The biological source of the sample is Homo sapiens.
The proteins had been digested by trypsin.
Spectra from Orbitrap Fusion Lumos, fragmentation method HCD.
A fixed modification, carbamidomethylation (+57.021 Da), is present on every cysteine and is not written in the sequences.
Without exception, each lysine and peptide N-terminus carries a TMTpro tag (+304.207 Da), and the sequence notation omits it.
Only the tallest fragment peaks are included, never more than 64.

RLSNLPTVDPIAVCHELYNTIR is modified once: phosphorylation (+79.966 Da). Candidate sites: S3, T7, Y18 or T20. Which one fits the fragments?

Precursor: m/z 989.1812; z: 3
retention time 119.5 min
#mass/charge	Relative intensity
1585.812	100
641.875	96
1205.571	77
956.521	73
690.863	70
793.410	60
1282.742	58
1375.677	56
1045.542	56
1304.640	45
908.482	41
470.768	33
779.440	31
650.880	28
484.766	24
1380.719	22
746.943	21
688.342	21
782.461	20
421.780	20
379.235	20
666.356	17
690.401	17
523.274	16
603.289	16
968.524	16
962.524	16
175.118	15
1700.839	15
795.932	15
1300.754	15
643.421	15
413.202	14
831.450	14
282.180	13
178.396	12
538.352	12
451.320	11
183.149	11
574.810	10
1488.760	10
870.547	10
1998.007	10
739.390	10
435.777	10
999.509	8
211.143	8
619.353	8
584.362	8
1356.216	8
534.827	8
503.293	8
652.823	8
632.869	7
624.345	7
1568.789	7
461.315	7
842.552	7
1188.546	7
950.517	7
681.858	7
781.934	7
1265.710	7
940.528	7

The modification is placed on S3, which gives RLS[Phospho]NLPTVDPIAVCHELYNTIR. Looking at b5^2 at 484.766, b5 at 968.524 and y17 at 1998.007, the match is with S3, not with T7. Checked against b9^2 at 690.863, y9 at 1205.571 and y13 at 1585.812: S3 fits, no fit for Y18. It is S3, and not T20, that fits b9^2 at 690.863, y9 at 1205.571 and y13 at 1585.812.

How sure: near certain, 99%
Annotated peaks:
- y1, 175.118
- int LP-CO, 183.149
- int LP, 211.143
- int PIA, 282.180
- b4-H3PO4^2, 379.235
- int PTVD, 413.202
- b5-H3PO4^2, 435.777
- b1, 461.315
- b5^2, 484.766
- y4, 503.293
- y8^2, 523.274
- b7-H3PO4^2, 534.827
- b7-H2O^2, 574.810
- b8-H3PO4^2, 584.362
- y9^2, 603.289
- b8-H2O^2, 624.345
- b9-H3PO4^2, 641.875
- b3-H3PO4, 643.421
- y10^2, 652.823
- y5, 666.356
- b9-H2O^2, 681.858
- y11^2, 688.342
- b10-H3PO4^2, 690.401
- b9^2, 690.863
- b10^2, 739.390
- b11-H3PO4^2, 746.943
- y6, 779.440
- b12-H3PO4^2, 782.461
- y13^2, 793.410
- b11^2, 795.932
- b12^2, 831.450
- b5-H3PO4, 870.547
- y7, 908.482
- a5, 940.528
- b5-H2O, 950.517
- parent-H3PO4^3, 956.521
- b5, 968.524
- y17^2, 999.509
- y8, 1045.542
- y9-NH3, 1188.546
- y9, 1205.571
- b9-H3PO4, 1282.742
- y10, 1304.640
- y11, 1375.677
- b9, 1380.719
- y12, 1488.760
- y13-NH3, 1568.789
- y13, 1585.812
- y14, 1700.839
- y17, 1998.007